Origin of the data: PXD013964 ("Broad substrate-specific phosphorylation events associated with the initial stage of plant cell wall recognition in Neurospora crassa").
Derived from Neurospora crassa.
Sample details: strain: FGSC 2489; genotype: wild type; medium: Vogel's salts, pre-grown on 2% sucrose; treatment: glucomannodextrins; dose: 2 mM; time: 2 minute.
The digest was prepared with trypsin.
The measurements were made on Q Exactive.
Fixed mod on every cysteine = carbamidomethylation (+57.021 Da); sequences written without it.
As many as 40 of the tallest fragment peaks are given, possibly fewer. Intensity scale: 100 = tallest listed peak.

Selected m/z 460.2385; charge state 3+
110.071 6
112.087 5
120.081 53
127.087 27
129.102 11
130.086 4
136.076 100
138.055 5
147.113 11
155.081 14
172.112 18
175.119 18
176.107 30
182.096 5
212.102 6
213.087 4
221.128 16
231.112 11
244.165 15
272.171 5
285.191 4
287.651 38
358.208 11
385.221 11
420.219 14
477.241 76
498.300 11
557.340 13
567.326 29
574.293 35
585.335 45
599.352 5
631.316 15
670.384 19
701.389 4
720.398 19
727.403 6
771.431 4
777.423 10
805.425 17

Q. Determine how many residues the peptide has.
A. 13 residues.

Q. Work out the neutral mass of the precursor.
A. Taking the proton mass 1.00728 off the m/z and then multiplying by 3 gives 1377.694 Da.

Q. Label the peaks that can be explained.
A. 175.12 is y1 +R, 420.22 is y4 +GTS, 477.24 is y5 +G, 574.29 is y6 +P, 287.65 is y6 2+, 631.32 is y7 +G, 385.22 is b3 +RVE, 498.30 is b4 +L, 585.34 is b5 +S, 805.43 is b7 +YG, 120.08 is b2-NH3 2+, 567.33 is b5-H2O, 557.34 is a5, 777.42 is a7, 127.09 is internal-GP-CO, 155.08 is internal-GP, 212.10 is internal-GPG, 112.09 is R-NH3 immonium, 136.08 is Y immonium

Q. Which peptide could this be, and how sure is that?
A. RVELSYGPGGTSR
Probability correct: 99%
Other possibilities: nothing close

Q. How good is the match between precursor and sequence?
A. -4.6 ppm, based on a calculated m/z of 460.2406.

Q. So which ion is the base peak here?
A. The ion at m/z 136.076 is Y immonium, corresponding to the immonium ion of tyrosine.